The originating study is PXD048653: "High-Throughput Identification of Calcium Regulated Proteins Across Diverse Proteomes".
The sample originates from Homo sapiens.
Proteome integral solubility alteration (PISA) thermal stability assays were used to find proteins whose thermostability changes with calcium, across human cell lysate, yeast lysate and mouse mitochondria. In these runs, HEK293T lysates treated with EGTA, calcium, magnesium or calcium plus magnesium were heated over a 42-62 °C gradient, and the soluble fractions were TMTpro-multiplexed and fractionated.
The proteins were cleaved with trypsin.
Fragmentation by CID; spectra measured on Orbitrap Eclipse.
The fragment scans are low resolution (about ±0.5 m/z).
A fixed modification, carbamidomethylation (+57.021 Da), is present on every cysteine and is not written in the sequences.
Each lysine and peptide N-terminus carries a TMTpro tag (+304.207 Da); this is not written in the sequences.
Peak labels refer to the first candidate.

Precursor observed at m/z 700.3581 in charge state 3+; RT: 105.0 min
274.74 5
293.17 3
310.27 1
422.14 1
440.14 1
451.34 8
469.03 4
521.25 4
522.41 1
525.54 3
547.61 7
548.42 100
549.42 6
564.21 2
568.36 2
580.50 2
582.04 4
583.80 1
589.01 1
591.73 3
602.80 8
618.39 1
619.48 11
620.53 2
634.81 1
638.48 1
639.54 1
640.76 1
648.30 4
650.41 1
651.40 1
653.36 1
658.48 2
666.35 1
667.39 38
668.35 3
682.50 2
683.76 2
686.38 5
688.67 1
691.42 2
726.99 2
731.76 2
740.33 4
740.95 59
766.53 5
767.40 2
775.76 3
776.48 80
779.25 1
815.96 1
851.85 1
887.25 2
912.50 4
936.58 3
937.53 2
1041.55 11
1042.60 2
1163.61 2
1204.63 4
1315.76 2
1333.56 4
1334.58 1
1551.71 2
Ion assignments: 451.34 -> y1 +K, 548.42 -> y2 +P, 274.74 -> y2++, 619.48 -> y3 +A, 766.53 -> y4 +F, 686.38 -> b2 +W[Dioxidation]Y, 912.50 -> b4 +PE, 1041.55 -> b5 +E, 1204.63 -> b6 +Y, 602.80 -> b6++, 1333.56 -> b7 +E, 667.39 -> b7++, 740.95 -> b8++ +F, 1551.71 -> b9 +A, 776.48 -> b9++, 549.42 -> y2 isotope, 620.53 -> y3 isotope, 1042.60 -> b5 isotope, 1334.58 -> b7 isotope
Call: W[Dioxidation]YPEEYEFAPK
Probability correct: 0.90
Chemical formula: C88[13C]14H141N15[15N]4O28
Precursor error: -0.9 ppm
Matched intensity: 79%
Bond coverage: 8 of 10
Protein: Oligoribonuclease, mitochondrial (REXO2, Q9Y3B8)
Position in protein: 179-189
Organism: Homo sapiens